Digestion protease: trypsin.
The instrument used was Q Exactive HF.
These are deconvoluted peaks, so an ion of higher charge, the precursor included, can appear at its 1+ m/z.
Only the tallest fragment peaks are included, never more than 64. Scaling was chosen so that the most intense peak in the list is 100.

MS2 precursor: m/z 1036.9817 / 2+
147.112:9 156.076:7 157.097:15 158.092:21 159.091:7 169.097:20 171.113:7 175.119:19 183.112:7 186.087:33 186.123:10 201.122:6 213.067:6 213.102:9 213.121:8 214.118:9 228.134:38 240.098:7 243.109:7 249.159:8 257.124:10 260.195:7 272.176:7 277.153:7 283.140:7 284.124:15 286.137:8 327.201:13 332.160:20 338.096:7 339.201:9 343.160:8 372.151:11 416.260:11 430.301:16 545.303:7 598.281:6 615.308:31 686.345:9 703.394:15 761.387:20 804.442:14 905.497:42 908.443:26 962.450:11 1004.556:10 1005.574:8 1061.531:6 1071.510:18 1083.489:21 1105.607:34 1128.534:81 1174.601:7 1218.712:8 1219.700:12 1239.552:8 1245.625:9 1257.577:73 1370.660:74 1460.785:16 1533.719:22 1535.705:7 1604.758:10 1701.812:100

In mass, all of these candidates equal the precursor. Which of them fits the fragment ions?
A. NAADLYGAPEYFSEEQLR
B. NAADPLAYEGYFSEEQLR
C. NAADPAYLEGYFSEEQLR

Candidate C. The b and y ion matches total 10 for A, 13 for B and 15 for C.

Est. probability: 0.99
Ions assigned: y1 175.12 | y3 416.26 | y4 545.30 | y6 761.39 | y7 908.44 | y8 1071.51 | y9 1128.53 | y10 1257.58 | y11 1370.66 | y12 1533.72 | y13 1604.76 | y14 1701.81 | b2 186.09 | b3 257.12 | b4 372.15 | y10-H2O 1239.55 | b3-NH3 240.10 | a2 158.09 | internal PA 169.10 | internal YL-CO 249.16 | internal YL 277.15 | internal ADP 284.12 | internal PAY 332.16